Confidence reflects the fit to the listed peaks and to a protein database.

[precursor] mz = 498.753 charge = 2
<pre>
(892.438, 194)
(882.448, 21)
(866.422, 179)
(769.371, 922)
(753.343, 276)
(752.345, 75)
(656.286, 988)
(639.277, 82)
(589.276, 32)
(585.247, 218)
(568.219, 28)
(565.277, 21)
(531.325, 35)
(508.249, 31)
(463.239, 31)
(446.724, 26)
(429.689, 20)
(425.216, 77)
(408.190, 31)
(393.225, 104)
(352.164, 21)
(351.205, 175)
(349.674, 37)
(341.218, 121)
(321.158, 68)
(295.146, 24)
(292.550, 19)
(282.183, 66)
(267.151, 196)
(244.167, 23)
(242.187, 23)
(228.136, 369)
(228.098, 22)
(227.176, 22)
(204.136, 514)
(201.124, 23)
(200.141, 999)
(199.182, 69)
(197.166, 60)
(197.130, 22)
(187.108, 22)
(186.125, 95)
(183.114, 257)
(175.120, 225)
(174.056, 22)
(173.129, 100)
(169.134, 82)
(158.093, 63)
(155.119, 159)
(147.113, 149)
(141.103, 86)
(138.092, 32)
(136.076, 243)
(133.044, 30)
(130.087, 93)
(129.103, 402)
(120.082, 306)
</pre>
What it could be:
#1 NLIAC[Carbamidomethyl]SYR (99%)
Modifications: carbamidomethylation on C5
Chemical formula: C42H69N13O13S
Matched intensity: 53%
Measured neutral mass: 995.491 Da
Assignments:
133.044	C(cam) immonium
136.076	Y immonium
158.093	y1-NH3
175.120	y1
199.182	int LI-CO
200.141	a2
227.176	int LI
228.136	b2
321.158	y2-NH3
341.218	b3
408.190	y3-NH3
425.216	y3
568.219	y4-NH3
585.247	y4
656.286	y5
752.345	y6-NH3
769.371	y6
882.448	y7

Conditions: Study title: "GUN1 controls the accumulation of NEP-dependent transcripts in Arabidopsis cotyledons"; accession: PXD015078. Taxonomy: Arabidopsis thaliana. The sample: strain: Col-0; genotype: wild type; material: seedlings (cotyledons); treatment: lincomycin; time: 6 days after sowing; extract: soluble protein fraction. Cleavage enzyme: trypsin. The data come from Q Exactive.